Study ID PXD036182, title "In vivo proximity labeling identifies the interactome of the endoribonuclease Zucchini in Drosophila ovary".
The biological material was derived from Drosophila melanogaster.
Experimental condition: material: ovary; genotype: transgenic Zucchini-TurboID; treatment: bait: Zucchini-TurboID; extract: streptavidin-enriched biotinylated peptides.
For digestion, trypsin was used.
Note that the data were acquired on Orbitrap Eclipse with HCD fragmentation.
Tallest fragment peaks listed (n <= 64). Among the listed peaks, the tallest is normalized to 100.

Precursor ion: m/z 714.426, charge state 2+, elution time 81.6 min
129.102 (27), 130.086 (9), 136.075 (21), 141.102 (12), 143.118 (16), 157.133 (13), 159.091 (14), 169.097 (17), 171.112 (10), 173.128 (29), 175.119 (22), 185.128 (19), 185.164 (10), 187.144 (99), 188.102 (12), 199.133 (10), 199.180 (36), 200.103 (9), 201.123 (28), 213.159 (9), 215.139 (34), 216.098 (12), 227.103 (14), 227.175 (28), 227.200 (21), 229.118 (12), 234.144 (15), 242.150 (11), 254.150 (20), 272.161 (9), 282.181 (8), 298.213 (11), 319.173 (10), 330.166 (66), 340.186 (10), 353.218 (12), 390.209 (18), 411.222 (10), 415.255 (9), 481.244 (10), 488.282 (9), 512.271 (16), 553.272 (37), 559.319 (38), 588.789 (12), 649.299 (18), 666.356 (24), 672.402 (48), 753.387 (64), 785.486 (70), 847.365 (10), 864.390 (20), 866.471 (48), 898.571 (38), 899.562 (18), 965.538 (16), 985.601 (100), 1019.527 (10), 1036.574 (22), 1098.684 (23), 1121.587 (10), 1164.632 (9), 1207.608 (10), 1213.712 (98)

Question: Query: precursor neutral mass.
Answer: Computed: 1426.837 Da. Method: (m/z − 1.00728) × 2.

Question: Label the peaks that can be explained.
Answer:
- y1, 175.119
- y4, 488.282
- y5, 559.319
- y6, 672.402
- y7, 785.486
- y8, 898.571
- y9, 985.601
- y10, 1098.684
- y11, 1213.712
- b2, 215.139
- b3, 330.166
- b5-H2O, 512.271
- a2, 187.144
- int(IA-CO), 157.133
- int(IS-CO), 173.128
- int(IA), 185.128
- int(IL-CO), 199.180
- int(IS), 201.123
- int(IL), 227.175
- int(ID), 229.118
- int(LIA), 298.213

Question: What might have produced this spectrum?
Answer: TIDISILIAEAIR
ID confidence: high, 99%
Other possibilities: -

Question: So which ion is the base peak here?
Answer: m/z 985.601 is due to y9, that is, the last 9 residues (SILIAEAIR), charge 1+.

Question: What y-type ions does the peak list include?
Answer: y1, y4, y5, y6, y7, y8, y9, y10 and y11.